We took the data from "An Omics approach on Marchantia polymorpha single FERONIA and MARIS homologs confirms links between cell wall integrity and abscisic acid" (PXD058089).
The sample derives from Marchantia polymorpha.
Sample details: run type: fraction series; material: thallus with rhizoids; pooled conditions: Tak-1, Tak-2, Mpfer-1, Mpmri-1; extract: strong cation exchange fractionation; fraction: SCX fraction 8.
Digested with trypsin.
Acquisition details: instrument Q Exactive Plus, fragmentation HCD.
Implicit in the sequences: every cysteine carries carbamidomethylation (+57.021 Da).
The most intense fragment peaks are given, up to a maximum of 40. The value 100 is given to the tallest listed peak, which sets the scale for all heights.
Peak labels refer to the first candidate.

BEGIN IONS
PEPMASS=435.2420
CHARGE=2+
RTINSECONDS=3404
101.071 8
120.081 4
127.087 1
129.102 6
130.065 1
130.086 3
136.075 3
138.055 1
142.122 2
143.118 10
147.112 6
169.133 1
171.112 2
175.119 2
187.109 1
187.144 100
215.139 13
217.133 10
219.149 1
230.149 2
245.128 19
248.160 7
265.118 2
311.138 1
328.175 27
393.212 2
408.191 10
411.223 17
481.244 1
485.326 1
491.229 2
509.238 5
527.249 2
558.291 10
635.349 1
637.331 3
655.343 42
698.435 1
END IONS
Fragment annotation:
| m/z | ion |
|---|---|
| 120.081 | imm. F |
| 129.102 | y1-H2O |
| 130.086 | y1-NH3 |
| 136.075 | imm. Y |
| 147.112 | y1 |
| 187.144 | a2 |
| 215.139 | b2 |
| 217.133 | PF-CO internal |
| 230.149 | y2-H2O |
| 245.128 | PF internal |
| 248.160 | y2 |
| 265.118 | YT internal |
| 311.138 | FY internal |
| 328.175 | y5^2 |
| 393.212 | y3-H2O |
| 408.191 | PFY internal |
| 411.223 | y3 |
| 509.238 | PFYT internal |
| 558.291 | y4 |
| 637.331 | y5-H2O |
| 655.343 | y5 |
Ranked matches: {"TLPFYTK": "confident"}
Elemental formula: C43H64N8O11 | Error: -0.0 ppm | Intensity explained: 88% | Bonds covered: 5 of 6 | From protein: Aminopeptidase (AXG93_1193s1200, A0A176WNE6) | Location: 287-293 | Neutral mass: 868.469 Da | Order not shown by the fragments: T1-L2